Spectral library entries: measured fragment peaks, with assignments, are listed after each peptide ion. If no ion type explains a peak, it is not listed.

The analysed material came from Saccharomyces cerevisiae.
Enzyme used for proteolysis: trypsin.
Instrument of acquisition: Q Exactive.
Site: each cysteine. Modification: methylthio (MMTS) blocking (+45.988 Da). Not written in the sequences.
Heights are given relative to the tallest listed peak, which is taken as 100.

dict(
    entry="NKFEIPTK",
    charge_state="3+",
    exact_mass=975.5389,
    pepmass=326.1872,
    mz=[519.256,502.232,501.246,390.212,372.198,345.213,277.118,249.123,248.160,243.144,230.150,226.118,199.107,173.110,171.113,147.113,130.086,129.102,120.081,102.055,87.056,86.097,84.081,84.045,74.061,70.066],
    rel=[12,3,3,3,3,23,3,3,11,4,3,2,6,8,6,24,11,16,17,4,3,100,26,9,13,29],
    assignment=["b4","b4-NH3","b4-H2O","b3","b3-H2O","y3","internal FE","internal FE-CO","y2","b2","y2-H2O","b2-NH3","internal PT","y3²⁺","internal PT-CO","y1","y1-NH3","y1-H2O","immonium F","immonium E","a1","immonium L/I","immonium K-NH3","immonium E-H2O","y1²⁺","immonium P"]
)
Reliability: 0.99